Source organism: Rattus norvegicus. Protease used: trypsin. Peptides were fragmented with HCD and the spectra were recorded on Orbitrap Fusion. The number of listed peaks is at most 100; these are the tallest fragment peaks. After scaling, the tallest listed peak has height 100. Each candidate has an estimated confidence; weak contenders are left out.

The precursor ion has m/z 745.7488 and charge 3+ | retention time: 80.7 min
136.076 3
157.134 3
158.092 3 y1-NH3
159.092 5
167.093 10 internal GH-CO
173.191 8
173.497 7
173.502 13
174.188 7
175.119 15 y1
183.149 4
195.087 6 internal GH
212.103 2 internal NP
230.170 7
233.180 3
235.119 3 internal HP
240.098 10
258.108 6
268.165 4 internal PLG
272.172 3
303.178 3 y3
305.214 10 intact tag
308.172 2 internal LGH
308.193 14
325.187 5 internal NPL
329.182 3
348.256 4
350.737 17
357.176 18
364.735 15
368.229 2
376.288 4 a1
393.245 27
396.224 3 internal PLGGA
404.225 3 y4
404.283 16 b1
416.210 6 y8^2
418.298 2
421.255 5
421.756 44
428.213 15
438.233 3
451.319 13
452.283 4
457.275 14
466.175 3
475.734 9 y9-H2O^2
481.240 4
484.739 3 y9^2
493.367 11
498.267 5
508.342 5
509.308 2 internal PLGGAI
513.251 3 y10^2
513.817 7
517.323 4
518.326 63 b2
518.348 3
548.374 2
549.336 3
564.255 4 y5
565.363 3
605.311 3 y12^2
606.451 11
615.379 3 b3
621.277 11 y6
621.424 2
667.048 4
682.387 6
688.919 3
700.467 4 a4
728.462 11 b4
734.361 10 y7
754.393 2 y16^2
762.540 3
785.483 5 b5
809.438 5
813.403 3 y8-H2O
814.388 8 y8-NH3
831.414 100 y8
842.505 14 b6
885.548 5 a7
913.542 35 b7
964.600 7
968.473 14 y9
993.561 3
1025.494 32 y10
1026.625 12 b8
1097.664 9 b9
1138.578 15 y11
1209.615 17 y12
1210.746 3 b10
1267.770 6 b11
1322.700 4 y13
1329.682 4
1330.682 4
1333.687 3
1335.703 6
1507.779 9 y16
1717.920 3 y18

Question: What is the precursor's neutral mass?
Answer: It is 2234.225 Da, since (m/z − 1.00728) × 3 gives that value.

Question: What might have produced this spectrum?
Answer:
1. [TMTpro]-VNPLGGAIALGHPLGC[Carbamidomethyl]TGAR, probability 99%

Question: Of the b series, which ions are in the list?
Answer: b1, b2, b3, b4, b5, b6, b7, b8, b9, b10 and b11.